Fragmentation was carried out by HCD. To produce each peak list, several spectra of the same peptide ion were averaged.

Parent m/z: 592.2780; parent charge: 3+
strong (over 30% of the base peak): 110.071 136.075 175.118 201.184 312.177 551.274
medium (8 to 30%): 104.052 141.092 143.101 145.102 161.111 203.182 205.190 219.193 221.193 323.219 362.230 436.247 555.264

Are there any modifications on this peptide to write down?
Yes. To report: an iTRAQ 8-plex tag on the N-terminus.

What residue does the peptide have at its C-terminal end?
R, arginine.

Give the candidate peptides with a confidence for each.
[+304.2054]-MDYMDFIQDHR (0.99)

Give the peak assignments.
imm. M 104.052; imm. H 110.071; imm. Y 136.075; y(1) 175.118; y(2) 312.177; b(1) 436.247; b(2) 551.274; y(4) 555.264

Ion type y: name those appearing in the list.
y1, y2 and y4.

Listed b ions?
b1 and b2.

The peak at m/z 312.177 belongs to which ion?
Assignment for m/z 312.177: y(2), i.e. the last 2 residues (HR), charge 1+.